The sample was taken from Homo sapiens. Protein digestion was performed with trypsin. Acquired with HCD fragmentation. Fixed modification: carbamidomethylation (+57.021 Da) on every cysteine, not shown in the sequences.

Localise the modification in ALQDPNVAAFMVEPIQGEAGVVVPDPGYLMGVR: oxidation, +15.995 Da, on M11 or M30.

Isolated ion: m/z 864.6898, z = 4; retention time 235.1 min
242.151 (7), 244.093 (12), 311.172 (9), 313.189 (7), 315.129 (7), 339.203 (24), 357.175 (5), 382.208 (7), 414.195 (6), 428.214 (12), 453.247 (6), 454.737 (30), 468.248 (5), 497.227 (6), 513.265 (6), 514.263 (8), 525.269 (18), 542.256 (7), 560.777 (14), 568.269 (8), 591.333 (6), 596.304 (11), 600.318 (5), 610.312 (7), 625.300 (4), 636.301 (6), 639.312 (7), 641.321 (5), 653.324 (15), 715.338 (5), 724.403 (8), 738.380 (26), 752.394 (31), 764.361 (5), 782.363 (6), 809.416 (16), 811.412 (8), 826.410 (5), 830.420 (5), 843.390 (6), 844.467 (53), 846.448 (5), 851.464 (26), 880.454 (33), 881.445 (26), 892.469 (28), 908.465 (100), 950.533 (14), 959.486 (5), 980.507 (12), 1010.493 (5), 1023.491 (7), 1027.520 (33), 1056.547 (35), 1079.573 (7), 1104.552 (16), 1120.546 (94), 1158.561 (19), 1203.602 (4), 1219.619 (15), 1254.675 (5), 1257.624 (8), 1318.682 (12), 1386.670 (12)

The site is M30: ALQDPNVAAFMVEPIQGEAGVVVPDPGYLM[+15.9949]GVR. Localization to M30 is in line with y8 2+ at 454.737, y8 at 908.465 and y10 at 1120.546; localization to M11 is not.

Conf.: 99%
Fragment matches: 242.151 int. LQ, 244.093 int. QD, 311.172 int. PNV, 313.189 b3, 315.129 int. QGE, 339.203 int. PIQ, 357.175 int. LQD, 382.208 int. PNVA, 428.214 b4, 453.247 int. PNVAA, 454.737 y8 2+, 468.248 int. EPIQ, 525.269 b5, 560.777 y10 2+, 591.333 y5, 596.304 int. PIQGEA, 600.318 int. PNVAAF, 610.312 y11 2+, 639.312 b6, 738.380 b7, 809.416 b8, 811.412 y7, 844.467 y8-CH4SO, 880.454 b9, 908.465 y8, 1010.493 b10-NH3, 1023.491 y9, 1027.520 b10, 1056.547 y10-CH4SO, 1120.546 y10, 1158.561 b11, 1219.619 y11, 1257.624 b12, 1318.682 y12, 1386.670 b13